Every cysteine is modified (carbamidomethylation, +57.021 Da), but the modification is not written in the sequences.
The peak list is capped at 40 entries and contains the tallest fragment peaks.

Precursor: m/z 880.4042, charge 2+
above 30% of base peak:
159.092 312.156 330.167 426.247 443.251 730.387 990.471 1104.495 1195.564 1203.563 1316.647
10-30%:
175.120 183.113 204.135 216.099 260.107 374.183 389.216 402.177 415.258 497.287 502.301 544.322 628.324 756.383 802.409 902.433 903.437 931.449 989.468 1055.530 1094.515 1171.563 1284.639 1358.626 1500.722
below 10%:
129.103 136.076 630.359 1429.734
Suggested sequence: SGAWYTYEGDQLGQGK
Match confidence: probable
Mods: none; Formula: C78H110N20O27; Calculated mass: 1758.7849 Da; Mass error: +5.1 ppm; Bonds covered: 10 of 15; Source protein: Protein RecA (recA, A0ABY3YXJ4); Residues the ladder does not order: S1-A3, G9-D10, G13-Q14, G15-K16
Identified fragments: 204.135 [y2+] | 389.216 [y4+] | 502.301 [y5+] | 630.359 [y6+] | 802.409 [y8+] | 931.449 [y9+] | 1094.515 [y10+] | 1195.564 [y11+] | 1358.626 [y12+] | 216.099 [b3+] | 402.177 [b4+] | 129.103 [y1-H2O+] | 374.183 [a4+] | 136.076 [immonium Y] | 159.092 [immonium W]

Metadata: Sample species: Streptomyces rimosus subsp. rimosus. The sample: material: cells. For digestion, trypsin was used. Instrument of acquisition: Q Exactive HF. Note that fragments of known charge are reported as if singly charged.